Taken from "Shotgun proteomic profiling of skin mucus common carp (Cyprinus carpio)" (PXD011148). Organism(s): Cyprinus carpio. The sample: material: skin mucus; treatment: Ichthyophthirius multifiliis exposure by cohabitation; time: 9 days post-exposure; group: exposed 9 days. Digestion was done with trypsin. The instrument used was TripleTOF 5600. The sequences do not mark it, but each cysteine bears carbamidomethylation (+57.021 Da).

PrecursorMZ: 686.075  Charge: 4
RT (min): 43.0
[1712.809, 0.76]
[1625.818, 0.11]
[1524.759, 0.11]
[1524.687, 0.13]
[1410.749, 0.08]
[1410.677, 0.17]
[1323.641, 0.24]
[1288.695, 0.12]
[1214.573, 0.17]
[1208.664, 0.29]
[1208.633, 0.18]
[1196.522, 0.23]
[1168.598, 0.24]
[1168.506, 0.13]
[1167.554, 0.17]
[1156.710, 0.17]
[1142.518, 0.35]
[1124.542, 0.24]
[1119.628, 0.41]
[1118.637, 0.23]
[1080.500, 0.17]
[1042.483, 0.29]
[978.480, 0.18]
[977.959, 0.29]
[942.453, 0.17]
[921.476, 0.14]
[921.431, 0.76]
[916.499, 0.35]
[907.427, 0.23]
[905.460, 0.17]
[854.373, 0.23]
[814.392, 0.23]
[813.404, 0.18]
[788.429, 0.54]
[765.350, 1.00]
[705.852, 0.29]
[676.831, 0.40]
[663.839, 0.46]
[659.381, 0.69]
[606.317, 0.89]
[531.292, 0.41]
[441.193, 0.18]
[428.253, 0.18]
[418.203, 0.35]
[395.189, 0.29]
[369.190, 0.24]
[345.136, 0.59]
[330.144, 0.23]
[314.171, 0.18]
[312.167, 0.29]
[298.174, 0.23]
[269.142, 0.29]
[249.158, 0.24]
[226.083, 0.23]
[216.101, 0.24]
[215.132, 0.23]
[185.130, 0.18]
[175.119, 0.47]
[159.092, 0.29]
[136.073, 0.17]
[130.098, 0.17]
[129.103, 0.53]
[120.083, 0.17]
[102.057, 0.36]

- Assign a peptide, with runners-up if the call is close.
  TNEIAEELESTNSDYEKEKLNER (secure)

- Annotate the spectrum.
  175.119 y1 +R, 418.203 y3 +NE, 531.292 y4 +L, 659.381 y5 +K, 788.429 y6 +E, 1208.633 y9 +YEK, 1323.641 y10 +D, 1410.677 y11 +S, 705.852 y11++, 1524.759 y12 +N, 813.404 y13++ +T, 1712.809 y14 +S, 921.431 y15++ +E, 977.959 y16++ +L, 1042.483 y17++ +E, 1142.518 y19++ +AE, 216.101 b2 +TN, 345.136 b3 +E, 441.193 b4-NH3, 314.171 internal-EIA, 136.073 imm. Y

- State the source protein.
  60 kDa heat shock protein, mitochondrial (A0A8C1Z3U8), residues 371 to 393 (shared; other genes: 5).